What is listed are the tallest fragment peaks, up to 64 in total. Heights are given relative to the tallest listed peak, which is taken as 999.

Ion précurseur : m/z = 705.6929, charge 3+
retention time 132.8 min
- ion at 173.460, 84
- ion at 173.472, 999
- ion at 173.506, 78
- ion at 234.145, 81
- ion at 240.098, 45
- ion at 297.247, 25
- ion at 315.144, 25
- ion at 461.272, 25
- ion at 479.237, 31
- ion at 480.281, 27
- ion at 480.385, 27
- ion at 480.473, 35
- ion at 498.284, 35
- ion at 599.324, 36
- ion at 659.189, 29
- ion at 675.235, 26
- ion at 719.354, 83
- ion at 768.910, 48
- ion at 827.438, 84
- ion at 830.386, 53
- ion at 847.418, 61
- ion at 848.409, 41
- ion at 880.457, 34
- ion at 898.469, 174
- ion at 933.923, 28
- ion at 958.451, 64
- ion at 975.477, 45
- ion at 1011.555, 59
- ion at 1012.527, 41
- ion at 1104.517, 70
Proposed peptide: TPMGIVLDALEQQEENISK
Confidence: 0.99
PTMs: none; Formula: C90H151N23O33S; Calculated mass: 2114.0565 Da; Precursor error: +0.2 ppm; Matched intensity: 36%; Bond coverage: 9 of 18; Observed mass: 2114.057 Da; Order not shown by the fragments: T1-V6, L7-D8, N16-I17, S18-K19
What each peak is: [(898.469, "b9"), (827.438, "b8"), (719.354, "y6"), (234.145, "y2"), (1104.517, "y9"), (958.451, "y8-NH3"), (847.418, "y7"), (1011.555, "b10"), (830.386, "y7-NH3"), (975.477, "y8"), (599.324, "b6"), (880.457, "b9-H2O"), (479.237, "y8-H2O^2"), (461.272, "y4")]

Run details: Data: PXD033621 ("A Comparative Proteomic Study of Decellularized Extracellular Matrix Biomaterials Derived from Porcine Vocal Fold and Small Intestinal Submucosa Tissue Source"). Species of origin: Sus scrofa. The study compares the proteomes of decellularized extracellular matrix (dECM) biomaterials from two porcine tissue sources. Native vocal fold tissue, vocal fold dECM, and a commercial small intestinal submucosa dECM were each analysed in six runs. The sample: material: vocal fold; treatment: native (not decellularized). Proteolysis was carried out with trypsin. Acquisition instrument: Orbitrap Fusion.